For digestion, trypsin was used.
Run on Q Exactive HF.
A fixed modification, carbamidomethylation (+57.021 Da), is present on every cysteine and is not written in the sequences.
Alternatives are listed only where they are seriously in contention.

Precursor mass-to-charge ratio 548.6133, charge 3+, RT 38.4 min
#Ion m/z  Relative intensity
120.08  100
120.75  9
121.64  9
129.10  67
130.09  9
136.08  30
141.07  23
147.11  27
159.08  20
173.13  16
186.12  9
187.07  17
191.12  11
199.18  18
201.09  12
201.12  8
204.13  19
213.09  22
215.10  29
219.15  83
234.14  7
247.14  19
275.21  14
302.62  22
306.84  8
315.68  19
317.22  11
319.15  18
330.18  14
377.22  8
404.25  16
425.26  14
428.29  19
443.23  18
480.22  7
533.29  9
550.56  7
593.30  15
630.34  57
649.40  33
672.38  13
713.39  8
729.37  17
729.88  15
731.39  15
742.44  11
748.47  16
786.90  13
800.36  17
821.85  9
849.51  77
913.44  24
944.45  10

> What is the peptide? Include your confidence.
{"ADDGIRDGITPESLGK": "99%"}

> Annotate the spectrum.
y1-H2O	129.10
y1-NH3	130.09
y1	147.11
a2	159.08
y2-H2O	186.12
b2	187.07
y2	204.13
y6^2	315.68
y3	317.22
y4	404.25
y5	533.29
y6	630.34
y7-H2O	713.39
y14^2	729.37
y7	731.39
y15^2	786.90
b8	800.36
b9	913.44